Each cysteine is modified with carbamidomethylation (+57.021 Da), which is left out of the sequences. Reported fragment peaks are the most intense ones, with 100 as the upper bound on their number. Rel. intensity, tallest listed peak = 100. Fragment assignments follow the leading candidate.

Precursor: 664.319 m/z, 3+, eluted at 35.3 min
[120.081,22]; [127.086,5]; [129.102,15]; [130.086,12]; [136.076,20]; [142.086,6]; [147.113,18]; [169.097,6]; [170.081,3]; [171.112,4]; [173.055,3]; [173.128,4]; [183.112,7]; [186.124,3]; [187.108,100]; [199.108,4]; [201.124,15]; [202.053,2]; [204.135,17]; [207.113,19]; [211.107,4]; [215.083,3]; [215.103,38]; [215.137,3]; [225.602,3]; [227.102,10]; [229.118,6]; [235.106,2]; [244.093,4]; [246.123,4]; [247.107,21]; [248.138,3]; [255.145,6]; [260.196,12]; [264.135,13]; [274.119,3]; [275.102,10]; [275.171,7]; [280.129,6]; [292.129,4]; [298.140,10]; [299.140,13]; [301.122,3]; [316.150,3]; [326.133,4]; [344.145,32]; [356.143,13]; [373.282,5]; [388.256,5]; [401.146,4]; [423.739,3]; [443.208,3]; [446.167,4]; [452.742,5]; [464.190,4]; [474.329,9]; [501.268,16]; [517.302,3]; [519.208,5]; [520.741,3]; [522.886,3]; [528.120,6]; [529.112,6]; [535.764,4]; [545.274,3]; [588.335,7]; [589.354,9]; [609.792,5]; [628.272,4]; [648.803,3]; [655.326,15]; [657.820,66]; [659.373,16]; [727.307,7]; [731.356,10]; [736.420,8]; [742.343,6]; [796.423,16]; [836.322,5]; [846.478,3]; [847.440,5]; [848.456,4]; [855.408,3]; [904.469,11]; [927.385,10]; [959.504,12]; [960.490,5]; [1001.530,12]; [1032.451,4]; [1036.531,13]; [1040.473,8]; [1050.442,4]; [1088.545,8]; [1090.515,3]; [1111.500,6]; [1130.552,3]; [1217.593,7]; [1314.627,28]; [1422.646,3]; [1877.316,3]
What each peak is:
mz,ion
147.113,y(1)
204.135,y(2)
275.171,y(3)
388.256,y(4)
517.302,y(5)
588.335,y(6)
659.373,y(7)
796.423,y(8)
959.504,y(9)
1088.545,y(10)
1217.593,y(11)
1314.627,y(12)
657.820,y(12)++
731.356,y(13)++
215.103,b(2)
344.145,b(3)
1032.451,b(9)
129.102,y(1)-H2O
130.086,y(1)-NH3
186.124,y(2)-H2O
535.764,y(10)-H2O++
326.133,b(3)-H2O
187.108,a(2)
316.150,a(3)
199.108,internal PE-CO
201.124,internal VE-CO
207.113,internal SF-CO
211.107,internal VE-H2O
227.102,internal PE
229.118,internal VE
235.106,internal SF
356.143,internal PEE
519.208,internal PEEY
727.307,internal PEEYHA
120.081,imm F
136.076,imm Y
Shortlist: {"DVEVSFPEEYHAAELAGK": "99%"}
Modified residues: none | Calculated mass: 1989.9320 Da | Bonds covered: 15 of 17 | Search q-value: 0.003 | Residues the ladder does not order: D1-V2, V4-S5

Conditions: Enzyme: trypsin. For these measurements the instrument was Q Exactive HF and fragmentation was done by HCD.